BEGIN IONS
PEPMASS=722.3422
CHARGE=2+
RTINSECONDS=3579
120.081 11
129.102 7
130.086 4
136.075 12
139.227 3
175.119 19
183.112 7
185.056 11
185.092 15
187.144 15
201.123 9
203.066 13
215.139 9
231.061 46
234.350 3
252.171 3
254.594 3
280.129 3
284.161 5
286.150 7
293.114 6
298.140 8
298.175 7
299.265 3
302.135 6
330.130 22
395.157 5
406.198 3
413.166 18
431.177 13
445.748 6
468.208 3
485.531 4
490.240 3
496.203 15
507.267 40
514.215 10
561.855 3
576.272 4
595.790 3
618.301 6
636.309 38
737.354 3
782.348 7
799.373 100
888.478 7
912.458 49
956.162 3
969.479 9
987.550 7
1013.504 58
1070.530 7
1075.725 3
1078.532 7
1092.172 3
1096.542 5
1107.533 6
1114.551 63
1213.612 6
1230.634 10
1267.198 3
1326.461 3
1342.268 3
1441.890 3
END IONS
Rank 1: DDVTTLYEGFQR
Posterior probability: 0.99
Other candidates: none
Modified residues: none
Calculated mass: 1442.6678 Da
Mass error: +1.4 ppm
Intensity explained: 75%
Bonds covered: 8 of 11
From protein: Long-chain-fatty-acid--CoA ligase 1 (ACSL1, P33121)
Protein positions: 87-98
Measured neutral mass: 1442.670 Da
Residues whose order the peaks leave open: G9-Q11
Peak identities:
- 175.119: y1
- 507.267: y4
- 636.309: y5
- 799.373: y6
- 912.458: y7
- 1013.504: y8
- 1114.551: y9
- 1213.612: y10
- 231.061: b2
- 330.130: b3
- 431.177: b4
- 286.150: y2-17
- 490.240: y4-17
- 618.301: y5-18
- 782.348: y6-17
- 1096.542: y9-18
- 413.166: b4-18
- 514.215: b5-18
- 203.066: a2
- 302.135: a3
- 183.112: int VT-18
- 187.144: int TL-28
- 201.123: int VT
- 215.139: int TL
- 293.114: int YE
- 406.198: int LYE
- 120.081: F immonium
- 136.075: Y immonium

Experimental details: Organism(s): Homo sapiens. The sample: clinical group: histologically normal; time: adult; material: heart; extract: basic reversed-phase peptide fractionation; method: basic reversed-phase fractionation, LTQ Orbitrap Elite; fraction: 13. Peptide fragmentation: HCD.